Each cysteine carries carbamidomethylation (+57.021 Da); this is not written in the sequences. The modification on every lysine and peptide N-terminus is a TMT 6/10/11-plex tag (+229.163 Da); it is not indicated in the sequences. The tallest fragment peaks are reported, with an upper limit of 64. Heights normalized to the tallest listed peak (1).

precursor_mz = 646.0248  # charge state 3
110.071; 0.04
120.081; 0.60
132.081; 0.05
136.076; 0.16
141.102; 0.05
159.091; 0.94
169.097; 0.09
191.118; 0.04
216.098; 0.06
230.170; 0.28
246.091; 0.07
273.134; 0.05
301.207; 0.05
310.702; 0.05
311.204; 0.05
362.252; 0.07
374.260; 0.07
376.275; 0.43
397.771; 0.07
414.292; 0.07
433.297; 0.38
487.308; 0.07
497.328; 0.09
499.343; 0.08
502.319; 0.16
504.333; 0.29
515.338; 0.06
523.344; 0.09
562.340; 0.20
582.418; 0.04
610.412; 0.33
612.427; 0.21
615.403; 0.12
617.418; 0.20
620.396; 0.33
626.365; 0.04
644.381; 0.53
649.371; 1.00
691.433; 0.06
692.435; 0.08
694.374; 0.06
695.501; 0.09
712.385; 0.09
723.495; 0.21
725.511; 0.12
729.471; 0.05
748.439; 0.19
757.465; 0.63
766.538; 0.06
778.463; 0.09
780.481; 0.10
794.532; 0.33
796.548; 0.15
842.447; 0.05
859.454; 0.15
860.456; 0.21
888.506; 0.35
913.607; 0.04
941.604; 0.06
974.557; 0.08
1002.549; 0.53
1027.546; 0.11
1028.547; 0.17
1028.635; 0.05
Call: ALTELMNWVSEGK
Confidence: almost certain, 99%
Monoisotopic mass: 1935.0541 Da; Precursor error: -0.8 ppm; Intensity explained: 51%; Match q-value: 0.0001; Species: Mus musculus; Neutral mass: 1935.053 Da; Order not fixed by the main ion series: none
Fragment annotation:
159.091,imm(W)
230.170,intact tag
246.091,internal MN
301.207,b1
376.275,y1
414.292,b2
433.297,y2
497.328,b3-H2O
515.338,b3
562.340,y3
626.365,b4-H2O
644.381,b4
649.371,y4
729.471,a5
748.439,y5
757.465,b5
888.506,b6
974.557,a7
1002.549,b7

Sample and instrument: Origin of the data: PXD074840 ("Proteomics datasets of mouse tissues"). Biological source: Mus musculus. Sample conditions: strain: C57BL/6N; sex: male and female mixed in TMT set. Proteins were cut into peptides with trypsin. Data were collected with HCD fragmentation on Orbitrap Exploris 240.